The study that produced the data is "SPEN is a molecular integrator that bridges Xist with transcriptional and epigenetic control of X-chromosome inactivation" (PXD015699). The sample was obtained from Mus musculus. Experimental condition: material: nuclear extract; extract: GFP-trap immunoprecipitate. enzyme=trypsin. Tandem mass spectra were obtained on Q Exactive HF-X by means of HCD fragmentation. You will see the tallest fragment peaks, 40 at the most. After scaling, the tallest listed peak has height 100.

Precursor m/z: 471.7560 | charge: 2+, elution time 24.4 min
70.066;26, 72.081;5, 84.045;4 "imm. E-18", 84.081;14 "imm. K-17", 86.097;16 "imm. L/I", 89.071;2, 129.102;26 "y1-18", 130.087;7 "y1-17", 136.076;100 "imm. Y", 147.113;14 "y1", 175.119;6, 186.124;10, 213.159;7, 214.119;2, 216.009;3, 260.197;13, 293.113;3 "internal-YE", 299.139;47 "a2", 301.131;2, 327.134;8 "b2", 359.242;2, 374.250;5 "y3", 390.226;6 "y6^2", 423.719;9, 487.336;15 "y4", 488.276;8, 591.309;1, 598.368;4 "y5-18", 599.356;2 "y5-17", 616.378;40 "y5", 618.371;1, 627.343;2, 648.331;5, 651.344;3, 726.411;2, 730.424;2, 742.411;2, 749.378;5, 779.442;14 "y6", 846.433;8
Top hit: YYELARK
Confidence: confident
Modifications: none; Molecular formula: C44H67N11O12; Theoretical neutral mass: 941.4971 Da; Mass error: +0.4 ppm; Intensity explained: 72%; Bond coverage: 5 of 6; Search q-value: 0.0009; Stretches of unproven order: A5-R6